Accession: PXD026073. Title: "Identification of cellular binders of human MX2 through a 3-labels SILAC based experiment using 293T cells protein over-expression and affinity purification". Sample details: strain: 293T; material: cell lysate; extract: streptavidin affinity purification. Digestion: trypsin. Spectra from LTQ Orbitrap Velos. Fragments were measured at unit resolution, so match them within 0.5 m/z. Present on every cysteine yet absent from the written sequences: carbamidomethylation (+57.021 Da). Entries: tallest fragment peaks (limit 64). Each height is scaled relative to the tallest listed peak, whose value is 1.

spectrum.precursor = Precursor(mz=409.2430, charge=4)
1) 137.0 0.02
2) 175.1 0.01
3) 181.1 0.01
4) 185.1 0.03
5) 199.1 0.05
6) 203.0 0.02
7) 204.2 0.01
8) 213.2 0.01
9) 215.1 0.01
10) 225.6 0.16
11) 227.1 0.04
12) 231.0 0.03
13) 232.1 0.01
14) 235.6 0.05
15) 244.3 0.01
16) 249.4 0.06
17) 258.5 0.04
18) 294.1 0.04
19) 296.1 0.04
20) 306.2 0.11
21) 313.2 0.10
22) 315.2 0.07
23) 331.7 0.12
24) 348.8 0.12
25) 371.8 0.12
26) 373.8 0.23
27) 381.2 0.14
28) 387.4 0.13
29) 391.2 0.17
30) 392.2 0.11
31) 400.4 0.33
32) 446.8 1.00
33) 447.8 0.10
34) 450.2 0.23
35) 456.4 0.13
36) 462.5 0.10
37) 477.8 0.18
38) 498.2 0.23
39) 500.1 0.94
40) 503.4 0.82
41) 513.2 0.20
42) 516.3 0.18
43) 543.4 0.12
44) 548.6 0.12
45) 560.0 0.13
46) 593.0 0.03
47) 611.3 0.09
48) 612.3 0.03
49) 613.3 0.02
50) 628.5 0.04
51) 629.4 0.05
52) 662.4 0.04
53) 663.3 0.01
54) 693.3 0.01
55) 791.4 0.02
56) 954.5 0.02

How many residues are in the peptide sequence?
13 amino acid residues.

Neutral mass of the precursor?
1632.943 Da = 4 × (m/z − 1.00728).

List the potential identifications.
K(+8.01)LEHLITELVHQR(+10.01)
Confidence in the match: 99%

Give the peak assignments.
446.8: y7²⁺
500.1: y12³⁺
503.4: y8²⁺
498.2: b4-H2O
373.8: y9³⁺
450.2: y3
516.3: b4
477.8: b8-H2O²⁺
225.6: y3²⁺
387.4: y6-H2O²⁺
560.0: y9²⁺
371.8: b6²⁺
543.4: b9²⁺
331.7: y5²⁺
462.5: y11³⁺
313.2: y2
611.3: b5-H2O
315.2: b5²⁺
629.4: b5
628.5: y10²⁺
662.4: y5
296.1: y2-NH3
593.0: b10²⁺
185.1: y1
791.4: y6
663.3: y5 iso1